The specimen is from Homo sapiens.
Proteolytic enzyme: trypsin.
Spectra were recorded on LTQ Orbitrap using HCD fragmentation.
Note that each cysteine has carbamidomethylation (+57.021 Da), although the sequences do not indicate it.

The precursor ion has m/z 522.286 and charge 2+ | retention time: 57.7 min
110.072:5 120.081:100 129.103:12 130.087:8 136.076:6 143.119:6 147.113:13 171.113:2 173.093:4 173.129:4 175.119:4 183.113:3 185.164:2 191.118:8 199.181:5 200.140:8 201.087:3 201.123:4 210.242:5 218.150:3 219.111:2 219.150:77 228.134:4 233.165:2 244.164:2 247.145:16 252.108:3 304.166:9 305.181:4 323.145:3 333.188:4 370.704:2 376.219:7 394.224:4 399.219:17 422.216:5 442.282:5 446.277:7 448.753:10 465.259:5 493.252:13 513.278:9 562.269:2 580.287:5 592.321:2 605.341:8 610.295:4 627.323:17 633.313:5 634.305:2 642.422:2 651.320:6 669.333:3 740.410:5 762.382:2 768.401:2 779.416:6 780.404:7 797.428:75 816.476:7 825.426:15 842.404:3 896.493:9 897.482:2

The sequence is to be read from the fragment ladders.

The precursor appears at m/z 522.286 with charge 2+; its neutral mass is 1042.557 Da.

We read the y series from the C-terminus, starting from water plus a proton (19.018):
y1 147.113: +128.095 = K
y2 218.150: +71.037 = A
y3 305.181: +87.031 = S
y4 376.219: +71.038 = A
y5 513.278: +137.059 = H
y6 627.323: +114.045 = N
y7 740.410: +113.087 = L/I
y8 797.428: +57.018 = G
y9 896.493: +99.065 = V
Last y ion to MH+: 147.07 = F

The b series goes from the N-terminus, and its starting value is a proton (1.007):
b2 247.145: +246.138 = possibly F + V (order not shown)
b3 304.166: +57.021 = G

The matched sequence, FVGINHASAK, has a theoretical mass of 1042.556 Da. The steps do not tell L from I, so the letters chosen there are not shown by the ladders.

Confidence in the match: almost certain
Interpreted peaks:
m/z 110.07: imm. H
m/z 120.08: imm. F
m/z 129.10: y(1)-18
m/z 130.09: y(1)-17
m/z 143.12: internal-GI-28
m/z 147.11: y(1)
m/z 171.11: internal-GI
m/z 200.14: y(2)-18
m/z 201.12: y(2)-17
m/z 218.15: y(2)
m/z 219.15: a(2)
m/z 228.13: internal-IN
m/z 247.15: b(2)
m/z 252.11: internal-NH
m/z 304.17: b(3)
m/z 305.18: y(3)
m/z 323.15: internal-NHA
m/z 370.70: y(7)^2+
m/z 376.22: y(4)
m/z 399.22: y(8)^2+
m/z 422.22: internal-GINH
m/z 448.75: y(9)^2+
m/z 513.28: y(5)
m/z 610.30: y(6)-17
m/z 627.32: y(6)
m/z 651.32: b(6)-17
m/z 740.41: y(7)
m/z 779.42: y(8)-18
m/z 780.40: y(8)-17
m/z 797.43: y(8)
m/z 896.49: y(9)